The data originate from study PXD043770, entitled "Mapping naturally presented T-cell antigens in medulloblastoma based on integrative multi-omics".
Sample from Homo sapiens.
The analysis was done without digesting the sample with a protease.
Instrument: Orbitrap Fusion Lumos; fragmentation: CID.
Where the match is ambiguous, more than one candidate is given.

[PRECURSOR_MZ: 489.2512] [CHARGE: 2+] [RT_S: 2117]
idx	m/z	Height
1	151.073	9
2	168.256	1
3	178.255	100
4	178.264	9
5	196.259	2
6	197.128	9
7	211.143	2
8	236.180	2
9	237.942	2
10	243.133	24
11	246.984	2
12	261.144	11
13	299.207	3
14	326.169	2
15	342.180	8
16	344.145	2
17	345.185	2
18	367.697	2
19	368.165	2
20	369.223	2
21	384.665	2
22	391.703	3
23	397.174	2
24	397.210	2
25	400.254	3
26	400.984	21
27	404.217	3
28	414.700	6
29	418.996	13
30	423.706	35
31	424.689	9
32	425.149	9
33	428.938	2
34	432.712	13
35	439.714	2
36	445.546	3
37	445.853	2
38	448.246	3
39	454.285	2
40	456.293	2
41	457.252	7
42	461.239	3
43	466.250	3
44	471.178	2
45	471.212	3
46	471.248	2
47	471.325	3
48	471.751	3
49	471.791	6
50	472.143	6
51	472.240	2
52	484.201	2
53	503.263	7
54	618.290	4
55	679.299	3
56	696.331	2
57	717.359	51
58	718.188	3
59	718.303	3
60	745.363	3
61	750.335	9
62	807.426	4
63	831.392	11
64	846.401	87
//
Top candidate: KVAGM[+15.9949]DVEL [99%]
Modifications: oxidation on M5
Formula: C41H72N10O15S
Theoretical neutral mass: 976.4899 Da
Mass error: -2.1 ppm
Intensity explained: 47%
Protein match: 14-3-3 protein epsilon (YWHAE, P62258)
Residues: 29-37
Taxon: Homo sapiens
Order not fixed by the main ion series: K1-V2, G4-M5
Peak annotations:
846.40: b8
717.36: b7
423.71: b8++
243.13: y2-H2O
261.14: y2
831.39: y8-H2O
750.34: y7
503.26: b5
457.25: prec-CH4SO++
414.70: b8-H2O++
618.29: b6
299.21: b3
679.30: y6
344.15: int(DVE)
211.14: b2-NH3